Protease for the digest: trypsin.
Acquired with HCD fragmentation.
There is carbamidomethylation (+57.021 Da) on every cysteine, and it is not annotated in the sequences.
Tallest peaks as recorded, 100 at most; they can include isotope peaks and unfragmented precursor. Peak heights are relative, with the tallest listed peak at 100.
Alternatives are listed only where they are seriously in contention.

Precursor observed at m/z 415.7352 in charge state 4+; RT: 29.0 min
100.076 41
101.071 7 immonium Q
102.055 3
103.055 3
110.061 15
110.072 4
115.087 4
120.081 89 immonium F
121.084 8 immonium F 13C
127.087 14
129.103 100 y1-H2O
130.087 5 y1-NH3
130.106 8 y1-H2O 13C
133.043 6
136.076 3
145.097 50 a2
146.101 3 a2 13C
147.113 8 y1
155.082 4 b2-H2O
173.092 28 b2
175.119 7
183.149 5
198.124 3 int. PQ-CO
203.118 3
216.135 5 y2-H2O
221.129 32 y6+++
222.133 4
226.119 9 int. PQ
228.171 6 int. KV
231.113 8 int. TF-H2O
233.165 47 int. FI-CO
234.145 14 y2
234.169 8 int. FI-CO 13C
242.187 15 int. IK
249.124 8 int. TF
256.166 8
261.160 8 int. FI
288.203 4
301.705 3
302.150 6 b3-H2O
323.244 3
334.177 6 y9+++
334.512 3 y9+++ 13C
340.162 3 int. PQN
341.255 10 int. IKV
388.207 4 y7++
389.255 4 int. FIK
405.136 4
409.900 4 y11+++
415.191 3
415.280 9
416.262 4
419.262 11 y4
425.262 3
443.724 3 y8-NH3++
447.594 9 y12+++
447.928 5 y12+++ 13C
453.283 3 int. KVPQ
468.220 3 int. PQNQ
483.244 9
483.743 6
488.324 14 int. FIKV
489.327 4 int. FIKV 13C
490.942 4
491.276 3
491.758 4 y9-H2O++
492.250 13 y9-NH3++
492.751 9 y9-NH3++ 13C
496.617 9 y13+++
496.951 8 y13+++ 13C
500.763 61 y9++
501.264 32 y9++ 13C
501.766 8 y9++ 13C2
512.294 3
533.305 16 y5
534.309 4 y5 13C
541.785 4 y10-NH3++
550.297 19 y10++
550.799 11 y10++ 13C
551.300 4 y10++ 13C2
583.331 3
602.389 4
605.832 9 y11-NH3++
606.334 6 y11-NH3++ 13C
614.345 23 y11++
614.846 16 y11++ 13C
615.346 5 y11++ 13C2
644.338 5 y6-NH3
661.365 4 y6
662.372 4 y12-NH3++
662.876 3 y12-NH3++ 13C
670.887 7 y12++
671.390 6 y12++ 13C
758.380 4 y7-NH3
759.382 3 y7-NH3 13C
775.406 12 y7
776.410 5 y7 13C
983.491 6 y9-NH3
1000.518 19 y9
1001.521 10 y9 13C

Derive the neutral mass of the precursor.
Multiplying (m/z − 1.00728) by 4 gives a neutral mass of 1658.912 Da.

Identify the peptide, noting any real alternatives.
ATFIKVPQNQNGKSK, 99%

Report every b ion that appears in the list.
b2.

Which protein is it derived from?
Nucleolin (NCL, P19338), residues 509 to 523.

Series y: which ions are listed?
y1, y2, y4, y5, y6, y7, y9, y10, y11, y12 and y13.

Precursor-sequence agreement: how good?
Error in ppm: +0.8 (calculated m/z 415.7349).